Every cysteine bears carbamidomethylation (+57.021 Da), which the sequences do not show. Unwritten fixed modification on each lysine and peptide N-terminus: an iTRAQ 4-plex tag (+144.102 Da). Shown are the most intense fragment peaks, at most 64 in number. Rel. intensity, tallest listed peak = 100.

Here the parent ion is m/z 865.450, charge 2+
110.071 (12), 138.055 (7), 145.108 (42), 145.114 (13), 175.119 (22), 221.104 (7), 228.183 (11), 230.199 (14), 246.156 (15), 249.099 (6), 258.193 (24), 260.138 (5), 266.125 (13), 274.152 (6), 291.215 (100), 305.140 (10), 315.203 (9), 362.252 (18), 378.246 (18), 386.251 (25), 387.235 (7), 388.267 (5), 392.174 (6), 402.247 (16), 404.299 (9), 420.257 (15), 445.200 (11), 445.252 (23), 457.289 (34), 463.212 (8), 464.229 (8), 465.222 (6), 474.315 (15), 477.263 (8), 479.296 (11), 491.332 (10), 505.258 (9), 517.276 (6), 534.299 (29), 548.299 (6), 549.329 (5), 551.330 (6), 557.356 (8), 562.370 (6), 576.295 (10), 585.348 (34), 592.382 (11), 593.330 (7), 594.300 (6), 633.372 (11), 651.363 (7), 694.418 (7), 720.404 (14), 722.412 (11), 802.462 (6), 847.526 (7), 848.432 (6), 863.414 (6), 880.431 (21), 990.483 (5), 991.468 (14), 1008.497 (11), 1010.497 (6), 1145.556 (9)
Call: LQAQHQCSVNEK
Conf.: 99%
Bond coverage: 11 of 11; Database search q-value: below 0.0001; Protein's organism: Mus musculus; Residues whose order the peaks leave open: none
Fragment annotation:
H immonium 110.071
tag ion 145.108
a1 230.199
b1 258.193
QH internal 266.125
y1 291.215
b2 386.251
y2-H2O 402.247
y2 420.257
b3 457.289
QAQH internal 465.222
y3-NH3 517.276
y3 534.299
a4 557.356
b4 585.348
y4 633.372
y5 720.404
b5 722.412
y6-NH3 863.414
y6 880.431
y7-H2O 990.483
y7-NH3 991.468
y7 1008.497
b7 1010.497
y8 1145.556

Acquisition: The specimen is from Mus musculus. Sample details: material: sperm; itraq mix: Cmtm4 knockout and wild type. The digest was prepared with trypsin. The instrument used was Q Exactive.